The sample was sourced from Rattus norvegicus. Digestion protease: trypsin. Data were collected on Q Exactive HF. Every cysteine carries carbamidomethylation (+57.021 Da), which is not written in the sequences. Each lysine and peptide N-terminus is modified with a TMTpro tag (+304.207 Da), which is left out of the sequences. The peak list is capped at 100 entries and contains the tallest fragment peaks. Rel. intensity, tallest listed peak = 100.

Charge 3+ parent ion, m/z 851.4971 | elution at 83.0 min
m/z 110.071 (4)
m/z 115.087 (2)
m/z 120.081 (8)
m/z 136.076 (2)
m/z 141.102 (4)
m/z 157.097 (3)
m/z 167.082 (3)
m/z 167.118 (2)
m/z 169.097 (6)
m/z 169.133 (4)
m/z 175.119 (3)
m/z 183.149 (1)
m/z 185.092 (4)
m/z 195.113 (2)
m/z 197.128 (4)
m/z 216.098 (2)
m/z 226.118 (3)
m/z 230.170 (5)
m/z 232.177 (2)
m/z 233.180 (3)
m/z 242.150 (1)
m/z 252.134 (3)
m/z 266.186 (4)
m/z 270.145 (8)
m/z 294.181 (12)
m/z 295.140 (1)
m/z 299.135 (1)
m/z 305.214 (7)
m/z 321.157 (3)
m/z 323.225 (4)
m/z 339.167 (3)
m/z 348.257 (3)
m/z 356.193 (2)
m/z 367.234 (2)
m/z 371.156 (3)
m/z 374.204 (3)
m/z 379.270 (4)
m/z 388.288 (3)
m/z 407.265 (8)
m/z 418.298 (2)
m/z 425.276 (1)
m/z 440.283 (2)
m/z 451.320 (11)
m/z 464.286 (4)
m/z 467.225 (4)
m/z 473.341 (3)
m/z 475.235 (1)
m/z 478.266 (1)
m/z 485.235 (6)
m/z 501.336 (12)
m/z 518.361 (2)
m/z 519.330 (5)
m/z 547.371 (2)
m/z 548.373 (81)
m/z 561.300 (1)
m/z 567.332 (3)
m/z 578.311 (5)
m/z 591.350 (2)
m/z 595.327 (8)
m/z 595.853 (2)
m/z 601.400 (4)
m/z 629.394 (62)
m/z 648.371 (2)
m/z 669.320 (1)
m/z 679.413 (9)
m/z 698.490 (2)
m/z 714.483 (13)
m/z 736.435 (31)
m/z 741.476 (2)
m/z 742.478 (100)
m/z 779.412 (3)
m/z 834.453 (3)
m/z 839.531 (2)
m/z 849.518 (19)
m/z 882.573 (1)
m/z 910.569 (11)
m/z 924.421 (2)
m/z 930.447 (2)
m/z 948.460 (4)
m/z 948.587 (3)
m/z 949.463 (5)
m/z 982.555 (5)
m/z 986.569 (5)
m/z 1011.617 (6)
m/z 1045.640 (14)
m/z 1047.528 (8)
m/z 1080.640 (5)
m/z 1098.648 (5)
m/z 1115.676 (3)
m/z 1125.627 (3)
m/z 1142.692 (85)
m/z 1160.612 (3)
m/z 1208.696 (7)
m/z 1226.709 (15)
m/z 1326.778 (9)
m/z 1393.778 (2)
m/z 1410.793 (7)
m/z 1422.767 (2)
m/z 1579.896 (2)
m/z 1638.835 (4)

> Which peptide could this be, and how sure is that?
PVQIPATSQPSPPVLGMPK
Probability correct: 99%

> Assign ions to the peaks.
742.478 -> b4, 1142.692 -> y8, 548.373 -> y2, 629.394 -> b3, 736.435 -> y4, 849.518 -> y5, 1226.709 -> b9, 1045.640 -> y7, 714.483 -> a4, 501.336 -> b2, 294.181 -> int(PPV), 451.320 -> y1, 910.569 -> b6, 679.413 -> y3, 1326.778 -> y10, 407.265 -> int(PPVL), 270.145 -> int(PAT), 595.327 -> int(PPVLGM), 1410.793 -> b11, 305.214 -> intact tag, 1208.696 -> b9-H2O, 1011.617 -> b7, 169.097 -> int(PA), 485.235 -> int(PATSQ), 1098.648 -> b8, 1080.640 -> b8-H2O, 464.286 -> int(PPVLG), 601.400 -> a3, 169.133 -> int(PV-CO), 197.128 -> int(PV), 185.092 -> int(PS), 141.102 -> int(PA-CO), 948.587 -> y6, 157.097 -> int(PS-CO), 473.341 -> a2, 226.118 -> int(QP), 252.134 -> int(PAT-H2O), 167.082 -> int(PS-H2O), 195.113 -> int(PP), 839.531 -> b5, 367.234 -> int(PVLG), 591.350 -> int(PSPPVL), 216.098 -> int(SQ), 167.118 -> int(PP-CO), 478.266 -> int(PSPPV), 242.150 -> int(QI), 882.573 -> a6